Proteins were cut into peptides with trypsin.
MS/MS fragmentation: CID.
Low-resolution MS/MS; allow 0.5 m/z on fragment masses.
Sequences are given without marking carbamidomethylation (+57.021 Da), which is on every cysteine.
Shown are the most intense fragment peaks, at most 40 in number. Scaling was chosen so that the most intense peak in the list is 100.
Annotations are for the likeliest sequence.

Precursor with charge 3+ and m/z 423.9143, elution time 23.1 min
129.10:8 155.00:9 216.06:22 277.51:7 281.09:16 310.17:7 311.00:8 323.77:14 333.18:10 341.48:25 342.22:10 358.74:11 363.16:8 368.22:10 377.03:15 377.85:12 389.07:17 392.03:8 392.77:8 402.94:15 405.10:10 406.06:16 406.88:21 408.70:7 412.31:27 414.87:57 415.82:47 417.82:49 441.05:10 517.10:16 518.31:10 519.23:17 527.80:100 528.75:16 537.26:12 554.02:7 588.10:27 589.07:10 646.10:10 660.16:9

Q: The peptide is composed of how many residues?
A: Its length is 11 residues.

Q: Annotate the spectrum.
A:
527.80: y9(2+)
414.87: y7(2+)
417.82: p-H2O(3+)
588.10: y5
341.48: b6(2+)
216.06: b2
389.07: y3
517.10: y4
377.03: b7(2+)
358.74: y6(2+)
368.22: b7-H2O(2+)
441.05: b4 or b8(2+)
589.07: y5 M+1
277.51: b5(2+)

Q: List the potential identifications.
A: {"SKPQIQAQTLR": "99%"}

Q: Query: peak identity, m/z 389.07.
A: You are looking at y3 at m/z 389.07, which corresponds to the last 3 residues (TLR), charge 1+.

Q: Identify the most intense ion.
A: m/z 527.80 corresponds to y9(2+), i.e. the last 9 residues (PQIQAQTLR), charge 2+.